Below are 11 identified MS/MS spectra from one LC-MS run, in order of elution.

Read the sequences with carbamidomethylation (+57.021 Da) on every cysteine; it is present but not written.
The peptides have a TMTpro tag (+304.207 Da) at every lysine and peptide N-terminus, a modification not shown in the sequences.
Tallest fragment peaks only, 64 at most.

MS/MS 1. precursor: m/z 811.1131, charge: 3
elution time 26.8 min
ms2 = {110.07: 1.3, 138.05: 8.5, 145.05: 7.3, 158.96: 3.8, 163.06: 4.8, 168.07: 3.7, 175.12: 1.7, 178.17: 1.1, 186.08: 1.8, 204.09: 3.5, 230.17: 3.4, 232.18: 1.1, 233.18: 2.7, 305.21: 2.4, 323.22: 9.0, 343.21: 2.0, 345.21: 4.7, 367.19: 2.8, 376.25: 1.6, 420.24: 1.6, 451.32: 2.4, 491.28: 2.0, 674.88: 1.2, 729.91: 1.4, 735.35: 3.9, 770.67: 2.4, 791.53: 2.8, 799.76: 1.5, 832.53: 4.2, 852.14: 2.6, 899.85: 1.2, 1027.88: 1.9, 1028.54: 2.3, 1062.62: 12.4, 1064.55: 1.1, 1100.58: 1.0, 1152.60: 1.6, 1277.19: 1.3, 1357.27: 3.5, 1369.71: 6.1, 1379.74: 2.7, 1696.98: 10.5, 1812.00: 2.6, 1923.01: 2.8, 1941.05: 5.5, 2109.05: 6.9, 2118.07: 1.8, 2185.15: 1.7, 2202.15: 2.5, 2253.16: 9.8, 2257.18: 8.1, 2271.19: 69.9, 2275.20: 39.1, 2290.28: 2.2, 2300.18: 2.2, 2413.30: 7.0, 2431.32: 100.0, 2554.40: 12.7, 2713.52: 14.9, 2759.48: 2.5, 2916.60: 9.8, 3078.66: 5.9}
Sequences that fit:
1. ADEDKSDTEGKPAR	0.90
Backbone bonds with an ion: 8 of 13 | Species: Rattus norvegicus
Peaks accounted for: 175.12 = y1, 343.21 = y3, 832.53 = y5, 1062.62 = y7, 1696.98 = y10, 1812.00 = y11, 1941.05 = y12, 1028.54 = y13^2+, 376.25 = b1, 491.28 = b2, 735.35 = b4, 1369.71 = b7, 2431.32 = precursor, 305.21 = tag ion

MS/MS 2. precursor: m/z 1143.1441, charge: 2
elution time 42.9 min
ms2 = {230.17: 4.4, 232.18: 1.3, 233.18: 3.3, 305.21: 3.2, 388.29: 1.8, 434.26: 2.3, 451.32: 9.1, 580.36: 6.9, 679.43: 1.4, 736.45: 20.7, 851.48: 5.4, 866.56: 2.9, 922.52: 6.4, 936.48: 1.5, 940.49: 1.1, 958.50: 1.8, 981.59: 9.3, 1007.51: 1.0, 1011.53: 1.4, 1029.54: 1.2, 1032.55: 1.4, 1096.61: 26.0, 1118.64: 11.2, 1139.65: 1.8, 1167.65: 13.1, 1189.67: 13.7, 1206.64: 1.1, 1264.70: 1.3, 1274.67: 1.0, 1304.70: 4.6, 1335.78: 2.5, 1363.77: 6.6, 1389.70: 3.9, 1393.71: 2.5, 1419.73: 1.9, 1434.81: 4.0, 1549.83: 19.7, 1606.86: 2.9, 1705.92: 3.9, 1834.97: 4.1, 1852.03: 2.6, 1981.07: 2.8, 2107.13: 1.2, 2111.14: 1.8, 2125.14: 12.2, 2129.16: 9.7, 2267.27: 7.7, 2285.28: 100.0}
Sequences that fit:
1. EKDDAPVADGVEK	0.99
Backbone bonds with an ion: 12 of 12 | Species: Rattus norvegicus
Peaks accounted for: 451.32 = y1, 580.36 = y2, 679.43 = y3, 736.45 = y4, 851.48 = y5, 922.52 = y6, 1118.64 = y8, 1189.67 = y9, 1304.70 = y10, 1419.73 = y11, 1852.03 = y12, 434.26 = b1, 866.56 = b2, 981.59 = b3, 1096.61 = b4, 1167.65 = b5, 1264.70 = b6, 1363.77 = b7, 1434.81 = b8, 1549.83 = b9, 1606.86 = b10, 1705.92 = b11, 1834.97 = b12, 1139.65 = a5, 1335.78 = a7, 2285.28 = precursor, 305.21 = tag ion

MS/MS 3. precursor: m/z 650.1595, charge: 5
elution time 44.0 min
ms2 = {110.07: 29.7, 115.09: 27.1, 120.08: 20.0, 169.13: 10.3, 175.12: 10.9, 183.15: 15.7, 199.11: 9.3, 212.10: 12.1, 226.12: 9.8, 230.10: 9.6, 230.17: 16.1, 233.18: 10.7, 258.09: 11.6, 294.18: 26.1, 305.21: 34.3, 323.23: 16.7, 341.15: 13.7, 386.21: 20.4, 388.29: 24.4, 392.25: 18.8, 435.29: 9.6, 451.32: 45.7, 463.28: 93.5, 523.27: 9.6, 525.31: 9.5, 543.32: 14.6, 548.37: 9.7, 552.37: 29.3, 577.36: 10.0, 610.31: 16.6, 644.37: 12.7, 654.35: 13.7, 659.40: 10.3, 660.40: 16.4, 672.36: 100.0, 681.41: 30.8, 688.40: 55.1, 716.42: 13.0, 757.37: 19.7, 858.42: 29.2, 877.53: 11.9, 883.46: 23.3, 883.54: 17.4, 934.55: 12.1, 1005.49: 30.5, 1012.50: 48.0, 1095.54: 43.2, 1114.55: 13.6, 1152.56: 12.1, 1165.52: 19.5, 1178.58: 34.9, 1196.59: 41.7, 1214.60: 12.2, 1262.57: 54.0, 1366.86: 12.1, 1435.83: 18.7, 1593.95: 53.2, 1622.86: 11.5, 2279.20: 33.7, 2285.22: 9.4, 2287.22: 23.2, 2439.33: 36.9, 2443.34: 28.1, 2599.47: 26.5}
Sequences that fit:
1. HTEPNETTPLTEPEKGPVETK	0.99
Backbone bonds with an ion: 11 of 20 | Species: Rattus norvegicus
Peaks accounted for: 451.32 = y1, 552.37 = y2, 681.41 = y3, 877.53 = y5, 934.55 = y6, 1366.86 = y7, 543.32 = b2, 672.36 = b3, 883.46 = b5, 1012.50 = b6, 1214.60 = b8, 525.31 = b2-H2O, 654.35 = b3-H2O, 1095.54 = b7-H2O, 1196.59 = b8-H2O, 644.37 = a3, 341.15 = internal-EPN, 659.40 = internal-PEK, 716.42 = internal-PEKG, 110.07 = imm H, 305.21 = tag ion

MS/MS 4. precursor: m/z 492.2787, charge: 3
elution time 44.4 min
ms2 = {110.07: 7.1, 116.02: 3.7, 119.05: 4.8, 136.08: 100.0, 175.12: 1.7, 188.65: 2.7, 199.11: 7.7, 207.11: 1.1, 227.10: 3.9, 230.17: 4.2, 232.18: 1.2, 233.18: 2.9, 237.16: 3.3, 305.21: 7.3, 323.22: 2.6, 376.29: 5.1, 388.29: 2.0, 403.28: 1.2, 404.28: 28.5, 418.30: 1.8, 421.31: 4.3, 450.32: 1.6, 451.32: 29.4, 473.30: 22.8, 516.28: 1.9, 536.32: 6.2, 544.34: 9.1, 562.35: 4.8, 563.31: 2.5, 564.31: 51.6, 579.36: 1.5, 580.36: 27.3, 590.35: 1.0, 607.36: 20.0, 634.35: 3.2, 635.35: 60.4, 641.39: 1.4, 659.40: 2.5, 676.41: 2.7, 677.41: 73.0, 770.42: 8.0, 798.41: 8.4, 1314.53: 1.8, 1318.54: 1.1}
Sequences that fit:
1. VCAYPEK	0.99
Backbone bonds with an ion: 6 of 6 | Species: Rattus norvegicus
Peaks accounted for: 451.32 = y1, 580.36 = y2, 677.41 = y3, 404.28 = b1, 564.31 = b2, 635.35 = b3, 798.41 = b4, 562.35 = y2-H2O, 659.40 = y3-H2O, 376.29 = a1, 536.32 = a2, 607.36 = a3, 770.42 = a4, 199.11 = internal-PE-CO, 227.10 = internal-PE, 136.08 = imm Y, 305.21 = tag ion

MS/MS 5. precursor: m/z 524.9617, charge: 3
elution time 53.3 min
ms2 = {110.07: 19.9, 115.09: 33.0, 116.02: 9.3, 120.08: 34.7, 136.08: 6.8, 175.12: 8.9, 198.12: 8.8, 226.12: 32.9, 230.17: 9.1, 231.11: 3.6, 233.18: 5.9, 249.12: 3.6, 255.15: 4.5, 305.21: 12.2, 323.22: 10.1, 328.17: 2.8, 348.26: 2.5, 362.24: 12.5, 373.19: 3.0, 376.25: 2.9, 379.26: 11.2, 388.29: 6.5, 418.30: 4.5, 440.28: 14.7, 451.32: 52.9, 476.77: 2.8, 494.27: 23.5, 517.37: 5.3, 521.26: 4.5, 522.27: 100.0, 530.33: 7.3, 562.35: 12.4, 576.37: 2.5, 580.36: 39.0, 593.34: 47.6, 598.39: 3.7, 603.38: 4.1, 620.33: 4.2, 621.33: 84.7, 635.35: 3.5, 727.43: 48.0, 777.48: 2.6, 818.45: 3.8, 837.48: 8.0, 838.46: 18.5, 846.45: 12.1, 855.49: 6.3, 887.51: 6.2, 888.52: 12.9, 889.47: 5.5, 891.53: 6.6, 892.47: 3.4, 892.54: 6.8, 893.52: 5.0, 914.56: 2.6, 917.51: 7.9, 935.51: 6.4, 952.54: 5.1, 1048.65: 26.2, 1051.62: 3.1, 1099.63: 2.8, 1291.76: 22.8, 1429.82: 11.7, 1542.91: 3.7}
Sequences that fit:
1. GCVPQFEK	0.99
Backbone bonds with an ion: 7 of 7 | Species: Rattus norvegicus
Peaks accounted for: 451.32 = y1, 580.36 = y2, 727.43 = y3, 855.49 = y4, 952.54 = y5, 476.77 = y5^2+, 1051.62 = y6, 362.24 = b1, 522.27 = b2, 621.33 = b3, 846.45 = b5, 562.35 = y2-H2O, 837.48 = y4-H2O, 838.46 = y4-NH3, 935.51 = y5-NH3, 494.27 = a2, 593.34 = a3, 818.45 = a5, 198.12 = internal-PQ-CO, 226.12 = internal-PQ, 373.19 = internal-PQF, 120.08 = imm F, 305.21 = tag ion

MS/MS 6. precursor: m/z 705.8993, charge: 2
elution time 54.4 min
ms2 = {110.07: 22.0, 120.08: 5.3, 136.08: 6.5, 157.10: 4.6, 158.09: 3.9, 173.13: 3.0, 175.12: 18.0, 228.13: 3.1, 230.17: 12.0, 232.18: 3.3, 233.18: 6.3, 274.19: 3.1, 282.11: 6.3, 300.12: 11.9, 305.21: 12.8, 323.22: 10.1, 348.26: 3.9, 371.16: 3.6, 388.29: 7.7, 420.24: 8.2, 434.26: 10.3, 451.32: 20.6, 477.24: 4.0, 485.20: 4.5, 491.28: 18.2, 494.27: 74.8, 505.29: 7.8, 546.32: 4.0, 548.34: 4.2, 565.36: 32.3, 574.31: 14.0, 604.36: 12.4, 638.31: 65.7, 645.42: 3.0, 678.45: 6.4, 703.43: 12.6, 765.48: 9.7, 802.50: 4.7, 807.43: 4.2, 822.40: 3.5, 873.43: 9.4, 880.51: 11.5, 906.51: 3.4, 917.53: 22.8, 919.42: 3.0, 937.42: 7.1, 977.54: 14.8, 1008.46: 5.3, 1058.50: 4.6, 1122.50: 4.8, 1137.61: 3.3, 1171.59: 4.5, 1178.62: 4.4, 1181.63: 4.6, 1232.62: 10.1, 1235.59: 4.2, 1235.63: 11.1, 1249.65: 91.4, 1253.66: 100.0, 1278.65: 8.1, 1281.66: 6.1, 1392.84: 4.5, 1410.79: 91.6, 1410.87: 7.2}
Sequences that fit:
1. EAVVVDYGVR	0.99
Backbone bonds with an ion: 8 of 9 | Species: Rattus norvegicus
Peaks accounted for: 175.12 = y1, 274.19 = y2, 494.27 = y4, 807.43 = y7, 906.51 = y8, 977.54 = y9, 434.26 = b1, 505.29 = b2, 604.36 = b3, 703.43 = b4, 802.50 = b5, 917.53 = b6, 1137.61 = b8, 158.09 = y1-NH3, 477.24 = y4-NH3, 1410.79 = precursor, 136.08 = imm Y, 305.21 = tag ion

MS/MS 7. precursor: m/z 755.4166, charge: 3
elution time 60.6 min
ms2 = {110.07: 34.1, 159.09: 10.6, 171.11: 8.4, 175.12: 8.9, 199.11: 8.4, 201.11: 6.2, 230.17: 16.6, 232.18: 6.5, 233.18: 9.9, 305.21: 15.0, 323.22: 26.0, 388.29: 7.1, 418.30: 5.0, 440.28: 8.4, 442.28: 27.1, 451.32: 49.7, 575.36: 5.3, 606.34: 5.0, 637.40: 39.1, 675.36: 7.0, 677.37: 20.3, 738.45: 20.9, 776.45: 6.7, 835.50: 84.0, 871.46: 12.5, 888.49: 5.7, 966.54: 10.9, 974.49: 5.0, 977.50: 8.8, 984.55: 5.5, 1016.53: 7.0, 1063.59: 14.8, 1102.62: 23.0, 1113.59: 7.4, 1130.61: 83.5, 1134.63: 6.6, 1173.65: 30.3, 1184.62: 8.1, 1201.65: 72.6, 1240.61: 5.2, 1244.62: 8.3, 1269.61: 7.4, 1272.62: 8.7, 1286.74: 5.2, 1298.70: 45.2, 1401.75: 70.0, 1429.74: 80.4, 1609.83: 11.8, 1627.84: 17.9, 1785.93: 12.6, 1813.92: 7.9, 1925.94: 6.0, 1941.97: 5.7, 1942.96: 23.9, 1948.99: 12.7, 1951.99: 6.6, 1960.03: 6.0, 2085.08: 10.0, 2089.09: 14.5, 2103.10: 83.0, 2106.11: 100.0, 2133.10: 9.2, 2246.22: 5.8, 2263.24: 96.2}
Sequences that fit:
1. GGRPSELEAPMPTWK	0.99
Backbone bonds with an ion: 9 of 14 | Species: Rattus norvegicus
Peaks accounted for: 451.32 = y1, 637.40 = y2, 738.45 = y3, 835.50 = y4, 966.54 = y5, 1063.59 = y6, 1134.63 = y7, 575.36 = b3, 888.49 = b6, 1130.61 = b8, 1201.65 = b9, 1298.70 = b10, 1429.74 = b11, 1627.84 = b13, 1813.92 = b14, 871.46 = b6-NH3, 984.55 = b7-NH3, 1113.59 = b8-NH3, 1184.62 = b9-NH3, 1609.83 = b13-H2O, 1102.62 = a8, 1173.65 = a9, 1401.75 = a11, 1785.93 = a14, 171.11 = internal-PT-CO, 199.11 = internal-PT, 159.09 = imm W, 305.21 = tag ion

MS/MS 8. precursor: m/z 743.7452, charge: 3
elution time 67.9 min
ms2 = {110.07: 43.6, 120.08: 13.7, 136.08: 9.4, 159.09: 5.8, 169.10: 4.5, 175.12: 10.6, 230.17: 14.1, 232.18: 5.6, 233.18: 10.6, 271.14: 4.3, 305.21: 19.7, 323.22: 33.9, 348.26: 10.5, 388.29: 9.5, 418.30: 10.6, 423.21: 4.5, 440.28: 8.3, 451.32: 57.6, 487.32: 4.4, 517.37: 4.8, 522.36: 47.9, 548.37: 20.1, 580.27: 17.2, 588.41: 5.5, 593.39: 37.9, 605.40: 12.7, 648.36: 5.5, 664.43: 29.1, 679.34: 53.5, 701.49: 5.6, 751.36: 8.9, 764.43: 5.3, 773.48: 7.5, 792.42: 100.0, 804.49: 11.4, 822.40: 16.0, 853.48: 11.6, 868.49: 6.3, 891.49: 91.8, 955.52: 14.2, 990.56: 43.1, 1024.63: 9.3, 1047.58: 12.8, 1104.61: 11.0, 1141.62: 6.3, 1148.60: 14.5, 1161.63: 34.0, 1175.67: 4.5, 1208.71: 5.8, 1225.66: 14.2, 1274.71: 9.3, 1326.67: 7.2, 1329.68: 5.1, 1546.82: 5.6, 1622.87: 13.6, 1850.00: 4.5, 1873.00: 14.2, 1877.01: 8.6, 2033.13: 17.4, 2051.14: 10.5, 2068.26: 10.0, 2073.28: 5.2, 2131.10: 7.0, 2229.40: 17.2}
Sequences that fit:
1. CDVIVVGGGISGM(ox)AAAK	0.99
Backbone bonds with an ion: 14 of 16 | Species: Rattus norvegicus
Peaks accounted for: 451.32 = y1, 522.36 = y2, 593.39 = y3, 664.43 = y4, 868.49 = y6, 955.52 = y7, 580.27 = b2, 679.34 = b3, 792.42 = b4, 891.49 = b5, 990.56 = b6, 1047.58 = b7, 1104.61 = b8, 1161.63 = b9, 1274.71 = b10, 804.49 = y6-CH4SO, 1175.67 = y11-CH4SO, 764.43 = a4, 271.14 = internal-VGGG, 305.21 = tag ion

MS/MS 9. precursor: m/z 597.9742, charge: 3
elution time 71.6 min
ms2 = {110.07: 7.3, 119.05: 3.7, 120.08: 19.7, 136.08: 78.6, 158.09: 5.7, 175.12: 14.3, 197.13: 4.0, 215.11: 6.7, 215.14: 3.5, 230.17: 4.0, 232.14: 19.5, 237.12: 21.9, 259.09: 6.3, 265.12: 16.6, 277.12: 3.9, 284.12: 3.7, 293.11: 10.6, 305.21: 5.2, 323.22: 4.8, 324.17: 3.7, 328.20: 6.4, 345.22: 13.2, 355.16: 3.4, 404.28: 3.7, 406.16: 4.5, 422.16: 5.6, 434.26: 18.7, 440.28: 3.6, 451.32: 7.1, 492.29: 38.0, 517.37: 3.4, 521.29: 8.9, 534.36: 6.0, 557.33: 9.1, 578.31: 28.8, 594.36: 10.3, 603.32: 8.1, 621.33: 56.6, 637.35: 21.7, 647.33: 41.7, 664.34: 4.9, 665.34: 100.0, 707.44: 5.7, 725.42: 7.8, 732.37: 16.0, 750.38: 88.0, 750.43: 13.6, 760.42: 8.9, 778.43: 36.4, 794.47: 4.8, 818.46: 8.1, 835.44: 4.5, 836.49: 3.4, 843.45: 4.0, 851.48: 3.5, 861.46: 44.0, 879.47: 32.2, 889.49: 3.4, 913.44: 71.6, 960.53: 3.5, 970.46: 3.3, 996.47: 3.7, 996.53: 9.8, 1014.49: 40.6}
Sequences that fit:
1. ESGSLTYEEFLGR	0.99
Backbone bonds with an ion: 12 of 12
Peaks accounted for: 175.12 = y1, 232.14 = y2, 345.22 = y3, 492.29 = y4, 621.33 = y5, 750.38 = y6, 913.44 = y7, 1014.49 = y8, 434.26 = b1, 521.29 = b2, 578.31 = b3, 665.34 = b4, 778.43 = b5, 879.47 = b6, 158.09 = y1-NH3, 215.11 = y2-NH3, 328.20 = y3-NH3, 603.32 = y5-H2O, 732.37 = y6-H2O, 996.47 = y8-H2O, 647.33 = b4-H2O, 760.42 = b5-H2O, 861.46 = b6-H2O, 637.35 = a4, 750.43 = a5, 851.48 = a6, 197.13 = internal-LT-H2O, 215.14 = internal-LT, 237.12 = internal-TY-CO, 259.09 = internal-EE, 265.12 = internal-TY, 277.12 = internal-EF, 293.11 = internal-YE, 406.16 = internal-EEF, 422.16 = internal-YEE, 120.08 = imm F, 136.08 = imm Y, 305.21 = tag ion

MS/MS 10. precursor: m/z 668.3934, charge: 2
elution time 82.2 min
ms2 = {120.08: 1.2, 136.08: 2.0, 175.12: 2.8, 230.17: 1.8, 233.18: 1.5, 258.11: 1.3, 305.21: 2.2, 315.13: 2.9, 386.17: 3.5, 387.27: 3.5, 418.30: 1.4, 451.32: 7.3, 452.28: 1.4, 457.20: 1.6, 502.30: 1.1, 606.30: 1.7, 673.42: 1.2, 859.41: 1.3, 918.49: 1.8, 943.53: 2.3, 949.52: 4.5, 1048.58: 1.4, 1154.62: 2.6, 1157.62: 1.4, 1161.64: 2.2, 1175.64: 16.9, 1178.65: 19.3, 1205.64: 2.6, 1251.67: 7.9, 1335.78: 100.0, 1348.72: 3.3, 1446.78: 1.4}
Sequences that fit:
1. LSSLEDVLR	0.85
2. LSETVDLVR	0.05
Backbone bonds with an ion: 5 of 8 | Species: Rattus norvegicus
Peaks accounted for (best match): 175.12 = y1, 387.27 = y3, 502.30 = y4, 918.49 = y8, 418.30 = b1, 949.52 = b6, 1048.58 = b7, 1335.78 = precursor, 305.21 = tag ion

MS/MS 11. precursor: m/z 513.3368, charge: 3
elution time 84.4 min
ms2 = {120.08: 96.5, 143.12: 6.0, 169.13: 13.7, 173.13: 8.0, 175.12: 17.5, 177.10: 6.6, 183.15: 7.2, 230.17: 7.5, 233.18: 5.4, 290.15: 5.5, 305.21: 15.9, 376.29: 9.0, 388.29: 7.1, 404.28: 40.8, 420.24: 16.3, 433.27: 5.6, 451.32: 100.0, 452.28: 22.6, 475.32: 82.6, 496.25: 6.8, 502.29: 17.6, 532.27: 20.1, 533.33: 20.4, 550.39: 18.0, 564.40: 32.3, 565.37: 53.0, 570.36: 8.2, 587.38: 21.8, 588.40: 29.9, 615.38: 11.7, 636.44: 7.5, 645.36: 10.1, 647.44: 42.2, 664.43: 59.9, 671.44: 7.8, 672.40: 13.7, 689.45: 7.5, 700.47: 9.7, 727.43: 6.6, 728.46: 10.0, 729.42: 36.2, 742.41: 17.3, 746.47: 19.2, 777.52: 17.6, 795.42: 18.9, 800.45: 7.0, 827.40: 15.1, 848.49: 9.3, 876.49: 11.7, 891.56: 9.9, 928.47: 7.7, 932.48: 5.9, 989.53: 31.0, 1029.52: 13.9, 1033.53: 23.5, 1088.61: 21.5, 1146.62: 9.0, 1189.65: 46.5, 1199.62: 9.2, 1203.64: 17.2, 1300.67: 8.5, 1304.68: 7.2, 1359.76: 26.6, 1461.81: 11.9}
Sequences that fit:
1. FLVLNPVK	0.99
Backbone bonds with an ion: 7 of 7 | Species: Rattus norvegicus
Peaks accounted for: 451.32 = y1, 550.39 = y2, 647.44 = y3, 452.28 = b1, 565.37 = b2, 664.43 = b3, 777.52 = b4, 891.56 = b5, 636.44 = a3, 120.08 = imm F, 305.21 = tag ion

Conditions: Source species: Rattus norvegicus. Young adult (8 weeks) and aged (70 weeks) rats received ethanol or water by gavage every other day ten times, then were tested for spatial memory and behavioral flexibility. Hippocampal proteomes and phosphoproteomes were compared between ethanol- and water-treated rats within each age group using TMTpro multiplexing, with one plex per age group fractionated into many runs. The digestion used trypsin. The measurements were made on Q Exactive HF.